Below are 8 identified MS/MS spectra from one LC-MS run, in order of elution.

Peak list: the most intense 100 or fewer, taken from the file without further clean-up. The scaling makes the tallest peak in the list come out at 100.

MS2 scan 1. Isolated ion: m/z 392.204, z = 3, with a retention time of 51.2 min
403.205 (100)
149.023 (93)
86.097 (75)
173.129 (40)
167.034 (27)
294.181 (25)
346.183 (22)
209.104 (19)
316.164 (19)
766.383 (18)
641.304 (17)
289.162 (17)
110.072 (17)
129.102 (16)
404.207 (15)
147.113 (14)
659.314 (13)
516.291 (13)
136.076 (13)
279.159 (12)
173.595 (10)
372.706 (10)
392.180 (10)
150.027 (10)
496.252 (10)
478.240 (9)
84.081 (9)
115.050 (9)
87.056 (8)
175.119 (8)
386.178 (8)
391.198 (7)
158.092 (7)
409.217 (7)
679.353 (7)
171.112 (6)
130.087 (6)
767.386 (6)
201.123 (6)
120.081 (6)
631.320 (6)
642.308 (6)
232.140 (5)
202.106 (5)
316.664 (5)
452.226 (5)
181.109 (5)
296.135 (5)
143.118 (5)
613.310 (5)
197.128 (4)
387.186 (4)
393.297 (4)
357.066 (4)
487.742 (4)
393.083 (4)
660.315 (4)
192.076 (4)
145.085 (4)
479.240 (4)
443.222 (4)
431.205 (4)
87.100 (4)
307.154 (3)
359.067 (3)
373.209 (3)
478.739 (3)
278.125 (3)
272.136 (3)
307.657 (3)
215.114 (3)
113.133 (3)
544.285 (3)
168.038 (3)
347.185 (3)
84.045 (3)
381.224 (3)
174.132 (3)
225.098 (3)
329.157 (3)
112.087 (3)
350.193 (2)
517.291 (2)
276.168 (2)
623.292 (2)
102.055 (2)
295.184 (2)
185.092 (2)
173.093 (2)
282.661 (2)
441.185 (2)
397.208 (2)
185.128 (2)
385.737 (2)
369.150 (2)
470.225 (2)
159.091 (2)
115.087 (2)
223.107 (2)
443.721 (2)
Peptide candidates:
1) EQIKC(+57.02)LNNR, probability 0.95
Backbone bonds with an ion: 4 of 8
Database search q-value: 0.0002
Source protein: Keratin, type II cuticular Hb2 (KRT82, Q9NSB4)
Location: 122-130
Protein's organism: Homo sapiens
Measured neutral mass: 1173.590 Da
Marked peaks: [(84.045, "E-H2O immonium"), (84.081, "K-NH3 immonium"), (86.097, "L/I immonium"), (87.056, "N immonium"), (87.100, "L/I immonium isotope"), (102.055, "a1"), (112.087, "R-NH3 immonium"), (145.085, "y2 2+"), (158.092, "y1-NH3"), (175.119, "y1"), (202.106, "y3 2+"), (272.136, "y2-NH3"), (289.162, "y2"), (386.178, "y3-NH3"), (387.186, "y3-NH3 isotope"), (403.205, "y3"), (404.207, "y3 isotope"), (516.291, "y4"), (517.291, "y4 isotope"), (631.320, "a5"), (641.304, "b5-H2O"), (642.308, "b5-H2O isotope"), (659.314, "b5"), (660.315, "b5 isotope")]

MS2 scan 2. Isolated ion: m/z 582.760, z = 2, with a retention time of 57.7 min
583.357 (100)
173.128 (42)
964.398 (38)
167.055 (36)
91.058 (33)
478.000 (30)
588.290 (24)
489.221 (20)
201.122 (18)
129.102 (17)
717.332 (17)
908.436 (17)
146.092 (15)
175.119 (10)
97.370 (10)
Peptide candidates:
1) SLSC(+57.02)EVC(+57.02)PGR, probability 0.99
Backbone bonds with an ion: 5 of 9
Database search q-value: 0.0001
Source protein: Folliculin (FLCN, Q8NFG4)
Location: 128-137
Protein's organism: Homo sapiens
Measured neutral mass: 1163.505 Da
Marked peaks: [(173.128, "a2"), (175.119, "y1"), (201.122, "b2"), (489.221, "y4"), (588.290, "y5"), (717.332, "y6"), (964.398, "y8")]

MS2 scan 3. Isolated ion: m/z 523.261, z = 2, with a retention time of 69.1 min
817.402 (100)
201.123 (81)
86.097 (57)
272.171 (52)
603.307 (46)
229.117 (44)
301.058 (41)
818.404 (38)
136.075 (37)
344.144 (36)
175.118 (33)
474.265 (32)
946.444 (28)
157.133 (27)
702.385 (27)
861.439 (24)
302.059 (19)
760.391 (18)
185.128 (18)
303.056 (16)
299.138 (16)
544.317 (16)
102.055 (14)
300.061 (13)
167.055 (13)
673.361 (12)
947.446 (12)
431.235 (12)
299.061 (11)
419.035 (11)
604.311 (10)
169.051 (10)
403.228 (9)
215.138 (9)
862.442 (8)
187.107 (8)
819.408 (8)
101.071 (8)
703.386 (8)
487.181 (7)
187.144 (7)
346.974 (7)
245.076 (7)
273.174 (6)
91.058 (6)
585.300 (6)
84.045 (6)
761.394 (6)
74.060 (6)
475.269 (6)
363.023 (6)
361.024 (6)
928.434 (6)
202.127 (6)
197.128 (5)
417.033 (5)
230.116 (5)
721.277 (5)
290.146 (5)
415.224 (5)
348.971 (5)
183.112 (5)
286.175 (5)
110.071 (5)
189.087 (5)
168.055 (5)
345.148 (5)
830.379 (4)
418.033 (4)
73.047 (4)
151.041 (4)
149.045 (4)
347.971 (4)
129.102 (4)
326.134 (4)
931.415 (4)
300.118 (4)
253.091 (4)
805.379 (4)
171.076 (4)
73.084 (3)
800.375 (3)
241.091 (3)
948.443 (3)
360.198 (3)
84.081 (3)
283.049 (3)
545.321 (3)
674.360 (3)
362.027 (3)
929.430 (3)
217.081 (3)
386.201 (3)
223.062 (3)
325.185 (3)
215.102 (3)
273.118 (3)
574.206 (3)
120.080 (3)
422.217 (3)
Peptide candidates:
1) VEDVEALDR, probability 0.99
Backbone bonds with an ion: 8 of 8
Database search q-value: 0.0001
Source protein: Glycogen phosphorylase, brain form (PYGB, P11216)
Location: 716-724
Protein's organism: Homo sapiens
Measured neutral mass: 1044.507 Da
Marked peaks: [(84.045, "E-H2O immonium"), (86.097, "L/I immonium"), (102.055, "E immonium"), (157.133, "int(AL-CO)"), (175.118, "y1"), (185.128, "int(AL)"), (187.107, "int(DV-CO)"), (201.123, "a2"), (202.127, "a2 isotope"), (215.102, "int(DV)"), (217.081, "int(ED-CO)"), (229.117, "b2"), (245.076, "int(ED)"), (273.118, "y2-NH3"), (290.146, "y2"), (326.134, "b3-H2O"), (344.144, "b3"), (345.148, "b3 isotope"), (386.201, "y3-NH3"), (403.228, "y3"), (474.265, "y4"), (475.269, "y4 isotope"), (585.300, "y5-H2O"), (603.307, "y5"), (604.311, "y5 isotope"), (800.375, "y7-NH3"), (817.402, "y7"), (818.404, "y7 isotope"), (819.408, "y7 2nd isotope"), (928.434, "y8-H2O"), (929.430, "y8-H2O isotope"), (946.444, "y8"), (947.446, "y8 isotope"), (948.443, "y8 2nd isotope")]

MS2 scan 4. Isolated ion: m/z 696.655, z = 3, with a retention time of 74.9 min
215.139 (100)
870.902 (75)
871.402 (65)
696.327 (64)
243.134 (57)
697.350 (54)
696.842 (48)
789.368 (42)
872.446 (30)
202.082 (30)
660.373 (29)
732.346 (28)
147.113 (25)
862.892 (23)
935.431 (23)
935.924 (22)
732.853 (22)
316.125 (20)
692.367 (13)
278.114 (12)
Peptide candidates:
1) EIEISQHTKYTC(+57.02)SFC(+57.02)GK, probability 0.90
Backbone bonds with an ion: 4 of 16
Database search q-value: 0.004
Source protein: Putative ribosomal protein eL43-like (RPL37AP8, A6NKH3)
Location: 29-45
Protein's organism: Homo sapiens
Measured neutral mass: 2086.943 Da
Marked peaks: [(147.113, "y1"), (215.139, "a2"), (243.134, "b2"), (789.368, "b13 2+"), (862.892, "b14 2+")]

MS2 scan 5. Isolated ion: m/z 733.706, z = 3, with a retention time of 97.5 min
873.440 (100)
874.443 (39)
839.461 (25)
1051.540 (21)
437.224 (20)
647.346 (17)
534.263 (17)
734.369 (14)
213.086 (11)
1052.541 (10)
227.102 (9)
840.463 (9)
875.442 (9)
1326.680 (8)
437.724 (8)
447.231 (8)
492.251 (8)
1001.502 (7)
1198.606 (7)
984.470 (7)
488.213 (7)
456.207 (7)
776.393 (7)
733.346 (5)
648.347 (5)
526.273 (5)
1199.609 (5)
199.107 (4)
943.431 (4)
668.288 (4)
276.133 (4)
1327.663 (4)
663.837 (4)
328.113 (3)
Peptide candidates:
1) VGVKPVGSDPDFQPELSGAGSR, probability 0.90
Backbone bonds with an ion: 8 of 21
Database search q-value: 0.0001
Source protein: Thioredoxin-like protein 1 (TXNL1, O43396)
Location: 2-23
Protein's organism: Homo sapiens
Measured neutral mass: 2198.096 Da
Marked peaks: [(199.107, "int(PE-CO)"), (213.086, "int(DP)"), (227.102, "int(PE)"), (276.133, "int(FQ)"), (328.113, "int(DPD)"), (437.224, "y9 2+"), (437.724, "y9 2+ isotope"), (447.231, "y5"), (456.207, "int(PVGSD)"), (488.213, "int(PDFQ)"), (492.251, "y10-H2O 2+"), (526.273, "b11 2+"), (534.263, "y6"), (647.346, "y7"), (648.347, "y7 isotope"), (663.837, "b13 2+"), (776.393, "y8"), (839.461, "b9"), (840.463, "b9 isotope"), (873.440, "y9"), (874.443, "y9 isotope"), (875.442, "y9 2nd isotope"), (984.470, "y10-NH3"), (1001.502, "y10"), (1051.540, "b11"), (1052.541, "b11 isotope"), (1198.606, "b12"), (1199.609, "b12 isotope")]

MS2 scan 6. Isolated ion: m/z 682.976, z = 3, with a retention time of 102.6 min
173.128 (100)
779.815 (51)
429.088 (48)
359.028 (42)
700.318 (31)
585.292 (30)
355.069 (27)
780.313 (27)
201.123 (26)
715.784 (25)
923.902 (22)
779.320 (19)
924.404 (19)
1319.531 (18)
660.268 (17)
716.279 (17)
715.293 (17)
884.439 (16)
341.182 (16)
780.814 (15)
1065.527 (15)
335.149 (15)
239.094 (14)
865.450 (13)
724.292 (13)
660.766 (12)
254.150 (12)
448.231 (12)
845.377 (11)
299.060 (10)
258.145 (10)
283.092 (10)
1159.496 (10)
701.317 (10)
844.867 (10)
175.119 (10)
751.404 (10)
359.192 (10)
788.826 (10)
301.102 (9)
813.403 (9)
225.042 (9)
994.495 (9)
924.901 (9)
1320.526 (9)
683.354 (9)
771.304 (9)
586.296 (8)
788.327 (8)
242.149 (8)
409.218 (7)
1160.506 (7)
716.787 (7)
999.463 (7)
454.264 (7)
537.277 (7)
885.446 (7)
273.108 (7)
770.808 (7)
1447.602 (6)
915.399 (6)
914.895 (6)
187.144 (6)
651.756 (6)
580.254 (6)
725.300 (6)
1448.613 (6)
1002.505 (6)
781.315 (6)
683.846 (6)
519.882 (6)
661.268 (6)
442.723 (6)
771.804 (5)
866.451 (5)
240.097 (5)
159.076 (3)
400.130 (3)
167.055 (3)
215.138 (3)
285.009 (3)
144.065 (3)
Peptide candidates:
1) SLGTIQQC(+57.02)C(+57.02)DAIDHLC(+57.02)R, probability 0.99
Backbone bonds with an ion: 15 of 16
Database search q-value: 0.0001
Source protein: DNA-dependent protein kinase catalytic subunit (PRKDC, P78527)
Location: 1120-1136
Protein's organism: Homo sapiens
Measured neutral mass: 2045.906 Da
Marked peaks: [(159.076, "int(GT)"), (173.128, "a2"), (175.119, "y1"), (187.144, "int(TI-CO)"), (201.123, "b2"), (215.138, "int(TI)"), (242.149, "int(IQ)"), (258.145, "b3"), (335.149, "y2"), (341.182, "b4-H2O"), (359.192, "b4"), (442.723, "y7 2+"), (448.231, "y3"), (454.264, "b5-H2O"), (580.254, "y9 2+"), (585.292, "y4"), (586.296, "y4 isotope"), (651.756, "y10-NH3 2+"), (660.268, "y10 2+"), (660.766, "y10 2+ isotope"), (661.268, "y10 2+ 2nd isotope"), (700.318, "y5"), (701.317, "y5 isotope"), (715.293, "y11-H2O 2+"), (715.784, "y11-NH3 2+"), (716.279, "y11-NH3 2+ isotope"), (716.787, "y11-NH3 2+ 2nd isotope"), (724.292, "y11 2+"), (779.320, "y12-H2O 2+"), (779.815, "y12-NH3 2+"), (780.313, "y12-NH3 2+ isotope"), (780.814, "y12-NH3 2+ 2nd isotope"), (781.315, "y12-NH3 2+ 3rd isotope"), (788.327, "y12 2+"), (788.826, "y12 2+ isotope"), (813.403, "y6"), (844.867, "y13 2+"), (884.439, "y7"), (885.446, "y7 isotope"), (914.895, "y15-H2O 2+"), (915.399, "y15-H2O 2+ isotope"), (923.902, "y15 2+"), (924.404, "y15 2+ isotope"), (924.901, "y15 2+ 2nd isotope"), (999.463, "y8"), (1159.496, "y9"), (1160.506, "y9 isotope"), (1319.531, "y10"), (1320.526, "y10 isotope")]

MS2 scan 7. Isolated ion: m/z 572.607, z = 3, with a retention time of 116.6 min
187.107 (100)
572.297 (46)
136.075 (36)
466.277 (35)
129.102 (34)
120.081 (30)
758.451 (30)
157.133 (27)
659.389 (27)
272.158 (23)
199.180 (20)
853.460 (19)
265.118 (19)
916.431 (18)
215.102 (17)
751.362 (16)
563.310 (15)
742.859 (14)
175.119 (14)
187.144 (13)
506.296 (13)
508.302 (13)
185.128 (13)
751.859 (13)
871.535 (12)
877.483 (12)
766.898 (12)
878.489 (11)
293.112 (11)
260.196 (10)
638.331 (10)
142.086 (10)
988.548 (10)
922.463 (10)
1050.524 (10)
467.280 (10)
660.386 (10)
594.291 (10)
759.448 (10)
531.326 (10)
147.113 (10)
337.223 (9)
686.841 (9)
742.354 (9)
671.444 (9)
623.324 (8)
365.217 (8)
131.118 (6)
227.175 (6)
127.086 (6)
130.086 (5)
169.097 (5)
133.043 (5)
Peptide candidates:
1) DVESC(+57.02)HDMAALNILK, probability 0.99
Backbone bonds with an ion: 8 of 14
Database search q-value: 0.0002
Source protein: Double-stranded RNA-binding protein Staufen homolog 1 (STAU1, O95793)
Location: 537-551
Protein's organism: Homo sapiens
Measured neutral mass: 1714.799 Da
Marked peaks: [(129.102, "y1-H2O"), (130.086, "y1-NH3"), (133.043, "C(cam) immonium"), (147.113, "y1"), (187.107, "a2"), (187.144, "y3 2+"), (215.102, "b2"), (260.196, "y2"), (563.310, "y10 2+"), (671.444, "y6"), (686.841, "y12 2+"), (742.354, "y13-H2O 2+"), (742.859, "y13-H2O 2+ isotope"), (751.362, "y13 2+"), (751.859, "y13 2+ isotope"), (988.548, "y9")]

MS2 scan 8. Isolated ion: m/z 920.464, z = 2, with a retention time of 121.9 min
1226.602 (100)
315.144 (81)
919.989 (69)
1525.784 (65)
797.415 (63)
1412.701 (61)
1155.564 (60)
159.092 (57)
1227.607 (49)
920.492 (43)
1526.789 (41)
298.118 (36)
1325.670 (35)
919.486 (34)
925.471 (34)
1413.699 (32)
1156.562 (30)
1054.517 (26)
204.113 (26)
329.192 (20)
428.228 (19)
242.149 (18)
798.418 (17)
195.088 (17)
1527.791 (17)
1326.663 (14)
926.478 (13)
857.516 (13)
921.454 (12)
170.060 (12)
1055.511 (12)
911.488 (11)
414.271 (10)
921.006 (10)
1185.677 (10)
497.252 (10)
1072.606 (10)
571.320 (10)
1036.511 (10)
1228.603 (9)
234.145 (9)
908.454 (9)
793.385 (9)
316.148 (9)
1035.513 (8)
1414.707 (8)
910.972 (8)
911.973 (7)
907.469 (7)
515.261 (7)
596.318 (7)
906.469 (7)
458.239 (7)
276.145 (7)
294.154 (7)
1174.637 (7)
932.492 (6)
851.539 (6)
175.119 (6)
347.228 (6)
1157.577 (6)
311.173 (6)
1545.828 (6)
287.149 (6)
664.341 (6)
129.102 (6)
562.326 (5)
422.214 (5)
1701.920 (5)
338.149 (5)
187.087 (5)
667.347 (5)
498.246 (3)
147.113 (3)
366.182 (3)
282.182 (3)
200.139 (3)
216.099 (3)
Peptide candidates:
1) WQLSVATEQPELEGPR, probability 0.99
Backbone bonds with an ion: 12 of 15
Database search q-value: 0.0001
Source protein: Nucleolar RNA helicase 2 (DDX21, Q9NR30)
Location: 703-718
Protein's organism: Homo sapiens
Measured neutral mass: 1838.913 Da
Marked peaks: [(159.092, "W immonium"), (175.119, "y1"), (242.149, "int(QL)"), (287.149, "a2"), (298.118, "b2-NH3"), (315.144, "b2"), (316.148, "b2 isotope"), (329.192, "y3"), (428.228, "b3"), (458.239, "y4"), (497.252, "b4-H2O"), (515.261, "b4"), (571.320, "y5"), (596.318, "b5-H2O"), (797.415, "y7"), (798.418, "y7 isotope"), (907.469, "y8-H2O"), (908.454, "y8-NH3"), (925.471, "y8"), (926.478, "y8 isotope"), (1036.511, "y9-H2O"), (1054.517, "y9"), (1055.511, "y9 isotope"), (1155.564, "y10"), (1156.562, "y10 isotope"), (1226.602, "y11"), (1227.607, "y11 isotope"), (1228.603, "y11 2nd isotope"), (1325.670, "y12"), (1326.663, "y12 isotope"), (1412.701, "y13"), (1413.699, "y13 isotope"), (1414.707, "y13 2nd isotope"), (1525.784, "y14"), (1526.789, "y14 isotope"), (1527.791, "y14 2nd isotope")]

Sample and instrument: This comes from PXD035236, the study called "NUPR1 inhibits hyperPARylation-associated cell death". This sample is of Homo sapiens origin. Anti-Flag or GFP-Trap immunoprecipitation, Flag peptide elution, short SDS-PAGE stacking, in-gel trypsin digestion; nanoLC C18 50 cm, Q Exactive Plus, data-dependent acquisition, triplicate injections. Conditions of this sample: strain: MiaPaCa-2; material: cell lysate immunoprecipitate; genotype: GFP-NUPR1 overexpression; treatment: glucose starvation; time: 24 h; extract: anti-GFP immunoprecipitation (GFP-Trap). Proteins were subjected to digestion with trypsin. Instrument = Q Exactive Plus; fragmentation = HCD.